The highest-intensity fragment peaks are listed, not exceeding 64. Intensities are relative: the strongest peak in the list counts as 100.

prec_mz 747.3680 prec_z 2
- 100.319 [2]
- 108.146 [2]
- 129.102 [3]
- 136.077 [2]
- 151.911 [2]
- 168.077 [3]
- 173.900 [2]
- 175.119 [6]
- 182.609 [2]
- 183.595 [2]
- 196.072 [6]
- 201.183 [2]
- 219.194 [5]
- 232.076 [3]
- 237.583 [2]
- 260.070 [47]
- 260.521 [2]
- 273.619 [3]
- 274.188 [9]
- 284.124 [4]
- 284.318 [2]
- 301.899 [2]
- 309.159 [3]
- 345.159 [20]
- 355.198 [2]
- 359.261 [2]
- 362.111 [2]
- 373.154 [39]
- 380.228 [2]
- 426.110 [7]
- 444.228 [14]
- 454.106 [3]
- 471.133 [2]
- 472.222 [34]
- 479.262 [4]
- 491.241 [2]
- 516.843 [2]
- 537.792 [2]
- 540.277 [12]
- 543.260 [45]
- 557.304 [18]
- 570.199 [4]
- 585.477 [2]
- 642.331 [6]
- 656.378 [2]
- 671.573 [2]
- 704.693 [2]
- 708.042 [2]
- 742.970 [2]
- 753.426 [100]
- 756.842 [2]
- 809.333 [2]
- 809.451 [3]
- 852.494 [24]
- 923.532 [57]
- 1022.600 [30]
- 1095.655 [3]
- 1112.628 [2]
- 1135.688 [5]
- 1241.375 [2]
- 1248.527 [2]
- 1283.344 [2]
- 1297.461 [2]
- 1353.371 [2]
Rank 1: no reliable match
Observed mass: 1492.721 Da

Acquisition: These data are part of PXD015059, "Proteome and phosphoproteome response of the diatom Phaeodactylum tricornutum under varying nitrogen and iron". The sample was sourced from Phaeodactylum tricornutum. Sample details: material: cells; fraction: fraction 2. Acquisition was done on LTQ Orbitrap Velos.